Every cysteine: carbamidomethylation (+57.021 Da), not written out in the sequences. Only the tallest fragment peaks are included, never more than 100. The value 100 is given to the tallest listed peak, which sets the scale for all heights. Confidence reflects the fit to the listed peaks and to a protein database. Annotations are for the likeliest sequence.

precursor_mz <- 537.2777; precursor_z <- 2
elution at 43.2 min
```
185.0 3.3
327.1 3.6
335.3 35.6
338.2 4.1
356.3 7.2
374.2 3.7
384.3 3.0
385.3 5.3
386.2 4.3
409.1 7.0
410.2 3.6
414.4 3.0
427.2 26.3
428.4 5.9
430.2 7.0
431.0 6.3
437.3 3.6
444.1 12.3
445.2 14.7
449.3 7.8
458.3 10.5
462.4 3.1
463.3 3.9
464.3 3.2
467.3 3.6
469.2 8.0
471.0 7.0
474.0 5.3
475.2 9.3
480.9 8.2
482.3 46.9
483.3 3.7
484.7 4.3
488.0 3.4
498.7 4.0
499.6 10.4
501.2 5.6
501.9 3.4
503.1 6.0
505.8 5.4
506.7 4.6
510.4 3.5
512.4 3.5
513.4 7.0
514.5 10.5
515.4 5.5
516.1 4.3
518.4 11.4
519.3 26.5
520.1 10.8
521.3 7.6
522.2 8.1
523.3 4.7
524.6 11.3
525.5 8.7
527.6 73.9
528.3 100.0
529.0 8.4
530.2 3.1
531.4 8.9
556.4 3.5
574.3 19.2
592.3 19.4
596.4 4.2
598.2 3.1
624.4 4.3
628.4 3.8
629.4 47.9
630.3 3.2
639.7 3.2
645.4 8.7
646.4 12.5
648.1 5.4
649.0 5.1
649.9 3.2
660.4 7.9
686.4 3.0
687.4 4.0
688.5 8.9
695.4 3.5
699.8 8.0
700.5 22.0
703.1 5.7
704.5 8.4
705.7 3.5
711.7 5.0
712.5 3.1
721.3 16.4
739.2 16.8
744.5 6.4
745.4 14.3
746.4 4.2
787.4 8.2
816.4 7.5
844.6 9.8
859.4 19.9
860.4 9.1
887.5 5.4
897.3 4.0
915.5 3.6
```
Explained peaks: 335.3 y3 | 356.3 b5-H2O | 374.2 b5 | 427.2 b6-H2O | 428.4 b6-H2O 13C | 445.2 b6 | 458.3 y9^2+ | 482.3 y4 | 483.3 y4 13C | 528.3 prec-H2O^2+ | 574.3 b7-H2O | 592.3 b7 | 629.4 y5 | 630.3 y5 13C | 700.5 y6 | 721.3 b8-H2O | 787.4 y7 | 844.6 y8 | 915.5 y9
Possible identities:
1) ASAGSAFFPGR[+6.0201]: 99%
Mass error: +1.0 ppm; Matched intensity: 40%; Backbone bonds with an ion: 7 of 10; Source protein: Phenylalanine--tRNA ligase beta subunit (Farsb, Q9WUA2); Organism: Mus musculus; Observed mass: 1072.541 Da

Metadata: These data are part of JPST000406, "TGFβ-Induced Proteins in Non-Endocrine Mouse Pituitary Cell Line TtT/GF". Taxon: Mus musculus. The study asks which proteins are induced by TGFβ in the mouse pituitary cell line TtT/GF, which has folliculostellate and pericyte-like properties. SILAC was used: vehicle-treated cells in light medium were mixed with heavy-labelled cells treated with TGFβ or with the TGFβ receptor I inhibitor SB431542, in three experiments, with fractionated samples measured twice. Enzyme: trypsin. Spectra were acquired on LTQ Orbitrap. MS2 resolution: low (0.5 m/z tolerance).